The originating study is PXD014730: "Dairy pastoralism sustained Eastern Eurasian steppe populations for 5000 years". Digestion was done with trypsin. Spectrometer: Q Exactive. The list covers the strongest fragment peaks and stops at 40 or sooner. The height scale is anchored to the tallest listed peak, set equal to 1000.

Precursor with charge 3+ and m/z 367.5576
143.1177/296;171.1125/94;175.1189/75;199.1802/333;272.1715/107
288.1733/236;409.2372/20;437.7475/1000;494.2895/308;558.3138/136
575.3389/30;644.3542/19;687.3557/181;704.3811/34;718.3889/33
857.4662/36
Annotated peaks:
y1	175.1189
y2	272.1715
y4	575.3389
y4++	288.1733
y5	704.3811
y6++	409.2372
y7++	437.7475
y8++	494.2895
y4-NH3	558.3138
y5-NH3	687.3557
y7-NH3	857.4662
a2	199.1802
int IG-CO	143.1177
int IG	171.1125
Peptide: LIGLEFRPR [99%]
Modified residues: none | Calculated monoisotopic mass: 1099.6502 Da | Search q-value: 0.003 | Observed mass: 1099.651 Da | Residues whose order the peaks leave open: F6-R7